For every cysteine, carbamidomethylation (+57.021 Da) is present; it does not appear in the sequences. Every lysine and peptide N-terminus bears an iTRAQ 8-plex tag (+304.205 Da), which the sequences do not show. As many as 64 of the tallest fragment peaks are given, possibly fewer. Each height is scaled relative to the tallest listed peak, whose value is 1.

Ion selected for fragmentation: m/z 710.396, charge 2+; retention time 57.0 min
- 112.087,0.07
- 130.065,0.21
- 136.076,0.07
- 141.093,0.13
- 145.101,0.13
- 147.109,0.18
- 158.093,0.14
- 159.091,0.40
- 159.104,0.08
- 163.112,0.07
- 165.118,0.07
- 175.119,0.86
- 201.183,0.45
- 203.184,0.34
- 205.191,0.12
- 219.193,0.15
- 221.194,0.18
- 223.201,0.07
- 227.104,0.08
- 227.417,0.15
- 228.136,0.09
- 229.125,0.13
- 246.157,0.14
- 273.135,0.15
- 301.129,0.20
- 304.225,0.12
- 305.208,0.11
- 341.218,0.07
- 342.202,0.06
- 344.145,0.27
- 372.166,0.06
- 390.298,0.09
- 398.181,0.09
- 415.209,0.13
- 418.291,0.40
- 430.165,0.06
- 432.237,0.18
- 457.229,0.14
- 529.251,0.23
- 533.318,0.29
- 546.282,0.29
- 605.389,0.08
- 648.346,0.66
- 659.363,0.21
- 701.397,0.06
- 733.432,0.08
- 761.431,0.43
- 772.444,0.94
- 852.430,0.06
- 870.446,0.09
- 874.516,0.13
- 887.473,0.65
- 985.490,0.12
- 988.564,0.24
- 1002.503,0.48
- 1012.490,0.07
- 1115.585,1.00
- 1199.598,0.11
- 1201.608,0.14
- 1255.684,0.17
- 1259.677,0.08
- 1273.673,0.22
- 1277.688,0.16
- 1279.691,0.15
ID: LDDLINWAR
Probability: 0.99
Elemental formula: C57[13C]7H102N17[15N]O18 | Intensity explained: 61% | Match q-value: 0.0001 | Protein match: NADH dehydrogenase [ubiquinone] iron-sulfur protein 7, mitochondrial (NDUFS7, A0A8C2R9I9) | Protein positions: 131-139 | Species: Capra hircus | Residues the ladder does not order: none
Marked peaks: y1 (175.119) | y2 (246.157) | y3 (432.237) | y4 (546.282) | y5 (659.363) | y6 (772.444) | y7 (887.473) | y8 (1002.503) | b1 (418.291) | b2 (533.318) | b3 (648.346) | b4 (761.431) | b5 (874.516) | b6 (988.564) | y1-NH3 (158.093) | y3-NH3 (415.209) | y4-NH3 (529.251) | y7-NH3 (870.446) | y8-NH3 (985.490) | a1 (390.298) | precursor-H2O++ (701.397) | internal IN (228.136) | internal NW-CO (273.135) | internal NW (301.129) | internal LIN (341.218) | internal DLI (342.202) | internal DDL (344.145) | internal NWA (372.166) | internal DDLI (457.229) | imm(R-NH3) (112.087) | imm(W) (159.091)

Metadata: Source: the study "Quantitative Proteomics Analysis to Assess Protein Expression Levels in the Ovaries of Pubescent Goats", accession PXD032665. This one is from Capra hircus. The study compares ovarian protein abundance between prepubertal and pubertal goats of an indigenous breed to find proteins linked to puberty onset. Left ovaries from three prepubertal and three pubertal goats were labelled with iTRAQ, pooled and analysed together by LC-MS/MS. Experimental condition: strain: Anhui white goat; material: ovary; itraq mix: prepubertal and pubertal ovaries. Peptides were generated by digestion with trypsin. These spectra were measured on Q Exactive HF.